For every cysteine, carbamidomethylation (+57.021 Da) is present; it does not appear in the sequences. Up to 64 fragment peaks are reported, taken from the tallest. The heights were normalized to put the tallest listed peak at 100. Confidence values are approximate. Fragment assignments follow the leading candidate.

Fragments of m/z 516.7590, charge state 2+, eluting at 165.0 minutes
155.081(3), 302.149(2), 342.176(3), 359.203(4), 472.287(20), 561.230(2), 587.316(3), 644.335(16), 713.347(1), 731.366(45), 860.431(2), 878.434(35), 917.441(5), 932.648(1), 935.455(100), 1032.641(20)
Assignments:
359.203: y3
472.287: y4
587.316: y5
644.335: y6
731.366: y7
878.434: y8
935.455: y9
155.081: b2
302.149: b3
561.230: b6
342.176: y3-NH3
860.431: y8-H2O
917.441: y9-H2O
Hits:
1. PGFSGDLPSR (prob. 0.99)
Mods: none | Molecular formula: C45H69N13O15 | Monoisotopic mass: 1031.5036 Da | Matched intensity: 91% | Bonds covered: 7 of 9 | Source protein: Carboxypeptidase (LOC112286393, A0A2K1K4G9) | Location: 39-48 | Cleavage: one end was not made by the enzyme | Stretches of unproven order: P8-R10

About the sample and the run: The sample derives from Physcomitrium patens. The peptides come from proteins digested with trypsin. Instrument: LTQ Orbitrap Velos.